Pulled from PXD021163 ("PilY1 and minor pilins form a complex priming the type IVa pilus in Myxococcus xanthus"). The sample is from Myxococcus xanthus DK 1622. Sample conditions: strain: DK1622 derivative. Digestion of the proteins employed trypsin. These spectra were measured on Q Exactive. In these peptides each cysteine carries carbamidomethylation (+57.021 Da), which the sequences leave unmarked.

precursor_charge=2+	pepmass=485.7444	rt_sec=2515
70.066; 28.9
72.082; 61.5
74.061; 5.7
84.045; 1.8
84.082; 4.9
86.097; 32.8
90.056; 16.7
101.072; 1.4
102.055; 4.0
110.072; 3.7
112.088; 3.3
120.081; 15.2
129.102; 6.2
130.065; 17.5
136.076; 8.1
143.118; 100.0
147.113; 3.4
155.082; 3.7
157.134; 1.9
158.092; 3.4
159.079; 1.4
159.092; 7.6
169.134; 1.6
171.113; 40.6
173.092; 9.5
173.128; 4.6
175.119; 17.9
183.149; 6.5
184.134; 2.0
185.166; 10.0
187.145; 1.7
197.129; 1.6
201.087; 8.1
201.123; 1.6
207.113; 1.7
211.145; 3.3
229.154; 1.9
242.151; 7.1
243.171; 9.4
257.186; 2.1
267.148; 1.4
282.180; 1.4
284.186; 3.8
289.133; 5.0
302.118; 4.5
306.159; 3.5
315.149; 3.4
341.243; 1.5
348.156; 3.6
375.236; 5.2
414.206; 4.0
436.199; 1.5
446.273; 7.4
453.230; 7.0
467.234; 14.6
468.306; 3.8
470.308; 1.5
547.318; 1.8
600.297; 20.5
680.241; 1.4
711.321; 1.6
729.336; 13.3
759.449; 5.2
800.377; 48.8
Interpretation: AVAEFFMR, 0.99
Molecular formula: C45H67N11O11S
Error: +0.0 ppm
Explained intensity: 60%
Bonds covered: 6 of 7
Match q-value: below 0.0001
Protein match: Riboflavin biosynthesis protein RibD (ribD, Q1D347)
Residues: 26-33
Protein's organism: Myxococcus xanthus
Order not shown by the fragments: A1-V2
Peak identities:
72.082: imm. V
84.045: imm. E-H2O
102.055: imm. E
112.088: imm. R-NH3
120.081: imm. F
143.118: a_2
158.092: y_1-NH3
171.113: b_2
173.092: internal AE-CO
175.119: y_1
201.087: internal AE
242.151: b_3
289.133: y_2-NH3
306.159: y_2
348.156: internal AEF
436.199: y_3-NH3
453.230: y_3
600.297: y_4
711.321: y_5-H2O
729.336: y_5
800.377: y_6